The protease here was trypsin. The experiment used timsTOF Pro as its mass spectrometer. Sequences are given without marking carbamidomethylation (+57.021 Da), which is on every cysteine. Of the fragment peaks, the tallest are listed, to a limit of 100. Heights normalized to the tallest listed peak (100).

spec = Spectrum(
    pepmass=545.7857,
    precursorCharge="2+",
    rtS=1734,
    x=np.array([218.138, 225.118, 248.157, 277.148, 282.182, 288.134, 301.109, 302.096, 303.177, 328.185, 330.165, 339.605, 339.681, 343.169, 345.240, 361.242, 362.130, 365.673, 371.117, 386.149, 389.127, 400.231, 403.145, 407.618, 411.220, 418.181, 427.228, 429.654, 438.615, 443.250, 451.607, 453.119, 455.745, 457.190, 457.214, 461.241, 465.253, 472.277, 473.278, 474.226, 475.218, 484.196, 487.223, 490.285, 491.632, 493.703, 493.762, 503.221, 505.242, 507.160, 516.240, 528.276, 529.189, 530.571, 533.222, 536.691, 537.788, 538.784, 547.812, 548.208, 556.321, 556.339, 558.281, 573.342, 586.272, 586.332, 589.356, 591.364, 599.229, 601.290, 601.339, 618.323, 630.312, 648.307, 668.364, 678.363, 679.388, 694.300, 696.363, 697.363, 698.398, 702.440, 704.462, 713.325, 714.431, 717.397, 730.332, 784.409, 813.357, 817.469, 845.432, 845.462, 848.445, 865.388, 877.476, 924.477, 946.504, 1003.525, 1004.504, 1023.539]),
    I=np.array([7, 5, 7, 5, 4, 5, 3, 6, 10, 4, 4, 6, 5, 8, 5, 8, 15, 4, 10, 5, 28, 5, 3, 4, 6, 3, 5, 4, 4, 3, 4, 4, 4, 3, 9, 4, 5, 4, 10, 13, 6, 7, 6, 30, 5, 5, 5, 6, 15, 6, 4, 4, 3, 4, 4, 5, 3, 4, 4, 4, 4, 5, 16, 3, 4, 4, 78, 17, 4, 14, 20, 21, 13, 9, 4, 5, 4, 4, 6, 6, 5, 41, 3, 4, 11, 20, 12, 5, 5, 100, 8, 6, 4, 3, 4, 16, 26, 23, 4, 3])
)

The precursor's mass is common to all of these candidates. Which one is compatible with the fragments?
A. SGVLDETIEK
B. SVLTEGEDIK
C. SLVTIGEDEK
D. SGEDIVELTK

D, peptide SGEDIVELTK.

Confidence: confident
Annotated peaks: 817.469 (y7), 589.356 (y5), 702.440 (y6), 490.285 (y4), 389.127 (b4), 946.504 (y8), 1003.525 (y9), 601.290 (b6), 730.332 (b7), 371.117 (b4-H2O), 361.242 (y3), 248.157 (y2), 484.196 (b5-H2O), 302.096 (internal-GED), 493.762 (y9-NH3^2), 400.231 (y7-H2O^2), 465.253 (y8-NH3^2), 328.185 (internal-DIV), 472.277 (y4-H2O), 443.250 (internal-VELT)